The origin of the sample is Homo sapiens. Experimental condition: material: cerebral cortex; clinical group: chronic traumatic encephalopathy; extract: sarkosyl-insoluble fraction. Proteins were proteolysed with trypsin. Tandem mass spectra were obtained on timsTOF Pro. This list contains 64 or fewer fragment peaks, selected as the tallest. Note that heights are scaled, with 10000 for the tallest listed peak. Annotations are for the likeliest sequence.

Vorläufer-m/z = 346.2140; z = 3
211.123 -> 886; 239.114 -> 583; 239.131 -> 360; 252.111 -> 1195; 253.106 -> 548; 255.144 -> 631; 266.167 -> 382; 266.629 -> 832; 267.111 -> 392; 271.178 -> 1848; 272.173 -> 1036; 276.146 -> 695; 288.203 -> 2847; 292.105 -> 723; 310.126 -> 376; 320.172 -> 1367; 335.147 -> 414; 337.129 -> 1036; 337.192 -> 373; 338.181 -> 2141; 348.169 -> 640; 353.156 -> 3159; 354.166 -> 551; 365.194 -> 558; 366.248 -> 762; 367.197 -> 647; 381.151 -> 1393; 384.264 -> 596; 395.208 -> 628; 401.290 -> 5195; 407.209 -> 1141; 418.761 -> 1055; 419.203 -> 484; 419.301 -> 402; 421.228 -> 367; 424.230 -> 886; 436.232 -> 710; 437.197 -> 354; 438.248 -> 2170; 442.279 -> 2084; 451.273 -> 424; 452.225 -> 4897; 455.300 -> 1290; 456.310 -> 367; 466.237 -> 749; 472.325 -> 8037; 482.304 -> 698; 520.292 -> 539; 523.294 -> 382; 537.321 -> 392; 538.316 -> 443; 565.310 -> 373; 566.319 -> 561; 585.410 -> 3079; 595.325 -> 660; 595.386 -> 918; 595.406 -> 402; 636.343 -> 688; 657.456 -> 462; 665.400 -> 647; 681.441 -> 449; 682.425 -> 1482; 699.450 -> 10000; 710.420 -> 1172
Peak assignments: y2 +LR (288.203) | y3 +L (401.290) | y4 +A (472.325) | y5 +I (585.410) | y6 +N (699.450) | y7^2+ +H (418.761) | b3 +VTH (338.181) | b4 +N (452.225) | b5 +I (565.310) | b6 +A (636.343) | y2-NH3 (271.178) | y3-NH3 (384.264) | y4-NH3 (455.300) | y6-NH3 (682.425) | b3-H2O (320.172) | a4 (424.230) | int(TH) (239.114) | int(HN) (252.111) | int(THN-H2O) (335.147) | int(THN) (353.156) | int(HNI) (365.194) | int(HNIA) (436.232)
Top candidate: VTHNIALLR
Match probability: 99%
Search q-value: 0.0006; Neutral mass: 1035.620 Da; Termini: one end was not made by the enzyme